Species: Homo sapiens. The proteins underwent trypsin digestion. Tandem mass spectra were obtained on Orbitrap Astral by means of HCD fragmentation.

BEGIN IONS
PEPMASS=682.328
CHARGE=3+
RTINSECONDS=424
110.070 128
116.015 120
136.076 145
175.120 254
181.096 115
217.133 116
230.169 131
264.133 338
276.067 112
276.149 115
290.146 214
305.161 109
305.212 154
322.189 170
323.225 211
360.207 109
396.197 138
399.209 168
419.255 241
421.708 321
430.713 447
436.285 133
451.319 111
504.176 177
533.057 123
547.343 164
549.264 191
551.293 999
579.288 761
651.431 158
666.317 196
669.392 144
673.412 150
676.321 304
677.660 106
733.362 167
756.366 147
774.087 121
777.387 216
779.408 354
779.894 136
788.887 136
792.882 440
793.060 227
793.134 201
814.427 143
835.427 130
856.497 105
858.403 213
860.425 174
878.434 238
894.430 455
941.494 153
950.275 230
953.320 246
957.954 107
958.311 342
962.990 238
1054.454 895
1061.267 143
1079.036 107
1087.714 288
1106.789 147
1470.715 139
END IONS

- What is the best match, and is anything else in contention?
  (tmtpro)-NC(cam)PTTIC(cam)DLDTQFR
Probability: 99%

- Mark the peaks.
    175.120 y1
  322.189 y2
  551.293 y4
  276.149 y4²⁺
  666.317 y5
  779.408 y6
  894.430 y7
  1054.454 y8
  419.255 b1
  579.288 b2
  777.387 b4
  878.434 b5
  305.161 y2-NH3
  860.425 b5-H2O
  676.321 prec-H2O³⁺
  504.176 int. C(cam)DLD
  305.212 whole tag

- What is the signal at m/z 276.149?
  It is y4²⁺ at m/z 276.149: the last 4 residues (TQFR), charge 2+.